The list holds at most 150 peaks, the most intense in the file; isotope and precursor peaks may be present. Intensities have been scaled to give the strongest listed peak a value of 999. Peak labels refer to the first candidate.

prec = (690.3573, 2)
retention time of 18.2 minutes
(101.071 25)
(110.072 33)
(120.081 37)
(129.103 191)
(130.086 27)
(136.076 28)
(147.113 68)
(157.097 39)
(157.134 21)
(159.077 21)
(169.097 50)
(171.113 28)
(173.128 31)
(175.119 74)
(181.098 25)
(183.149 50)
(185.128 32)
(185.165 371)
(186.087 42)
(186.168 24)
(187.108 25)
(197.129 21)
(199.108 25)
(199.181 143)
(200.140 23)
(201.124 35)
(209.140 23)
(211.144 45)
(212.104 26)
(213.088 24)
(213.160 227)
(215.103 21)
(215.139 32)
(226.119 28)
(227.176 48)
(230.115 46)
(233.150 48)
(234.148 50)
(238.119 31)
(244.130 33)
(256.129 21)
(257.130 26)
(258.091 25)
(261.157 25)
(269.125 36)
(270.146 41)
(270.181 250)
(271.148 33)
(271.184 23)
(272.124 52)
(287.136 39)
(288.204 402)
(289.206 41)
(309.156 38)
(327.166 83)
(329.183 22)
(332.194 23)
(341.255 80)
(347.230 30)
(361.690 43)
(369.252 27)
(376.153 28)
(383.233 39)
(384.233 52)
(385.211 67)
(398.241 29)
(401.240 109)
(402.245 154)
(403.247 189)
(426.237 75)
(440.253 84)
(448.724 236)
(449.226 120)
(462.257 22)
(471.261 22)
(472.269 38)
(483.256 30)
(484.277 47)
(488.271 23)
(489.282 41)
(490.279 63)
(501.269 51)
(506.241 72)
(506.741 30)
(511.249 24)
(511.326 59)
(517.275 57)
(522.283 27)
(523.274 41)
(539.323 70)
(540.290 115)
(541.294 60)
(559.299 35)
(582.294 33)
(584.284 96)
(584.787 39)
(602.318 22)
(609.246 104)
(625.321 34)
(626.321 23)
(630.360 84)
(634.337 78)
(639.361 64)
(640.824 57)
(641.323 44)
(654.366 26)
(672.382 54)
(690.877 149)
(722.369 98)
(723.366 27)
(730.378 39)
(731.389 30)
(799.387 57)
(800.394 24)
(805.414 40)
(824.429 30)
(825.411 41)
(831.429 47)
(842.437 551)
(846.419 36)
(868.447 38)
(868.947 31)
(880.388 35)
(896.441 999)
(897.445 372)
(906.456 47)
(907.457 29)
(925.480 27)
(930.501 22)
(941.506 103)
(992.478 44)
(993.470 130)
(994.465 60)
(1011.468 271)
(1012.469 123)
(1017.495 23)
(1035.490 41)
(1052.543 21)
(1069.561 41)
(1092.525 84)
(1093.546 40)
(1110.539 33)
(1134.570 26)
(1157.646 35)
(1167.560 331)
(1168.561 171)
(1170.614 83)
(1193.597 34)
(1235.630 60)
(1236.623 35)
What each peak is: 175.12 y_1 | 288.20 y_2 | 540.29 y_4 | 639.36 y_5 | 799.39 y_6 | 896.44 y_7 | 448.72 y_7²⁺ | 1011.47 y_8 | 506.24 y_8²⁺ | 1110.54 y_9 | 1167.56 y_10 | 584.28 y_10²⁺ | 640.82 y_11²⁺ | 213.16 b_2 | 270.18 b_3 | 369.25 b_4 | 484.28 b_5 | 1092.53 b_10 | 522.28 y_4-H2O | 185.17 a_2 | 341.26 a_4 | 129.10 int. GV-CO | 157.10 int. GV | 171.11 int. LG | 187.11 int. VD-CO | 213.09 int. DP | 215.10 int. VD | 258.09 int. PC(+57.02) | 272.12 int. GVD | 385.21 int. LGVD | 609.25 int. PC(+57.02)VHD | 110.07 immonium H | 186.17 a_2+i | 271.18 b_3+i | 289.21 y_2+i | 449.23 y_7²⁺+i | 506.74 y_8²⁺+i | 541.29 y_4+i | 584.79 y_10²⁺+i | 641.32 y_11²⁺+i | 800.39 y_6+i | 897.45 y_7+i | 1012.47 y_8+i | 1168.56 y_10+i
Best match: VLGVDPC(+57.02)VHDIR, probability 99%
Modifications: carbamidomethylation on C7; Elemental formula: C59H98N18O18S; Intensity explained: 51%; Bond coverage: 10 of 11; Protein match: Glycine--tRNA ligase alpha subunit (glyQ, Q9KVW7); Neutral mass: 1378.700 Da; Order not fixed by the main ion series: H9-D10
Another precursor seems to contribute: LPTQVPDIGQANK/2 at m/z 690.88, with 147.11 y_1 | 211.14 b_2 | 261.16 y_2 | 332.19 y_3 | 440.25 b_4 | 517.28 y_5 | 539.32 b_5 | 630.36 y_6 | 842.44 y_8 | 941.51 y_9 | 1069.56 y_10 | 1170.61 y_11

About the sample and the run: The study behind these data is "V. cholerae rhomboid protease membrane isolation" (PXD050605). Derived from Vibrio cholerae O1 biovar El Tor str. N16961. Sample details: strain: N16961; material: membrane fraction; fraction: gel band 10. Digestion was done with trypsin. Run on Orbitrap Fusion Lumos.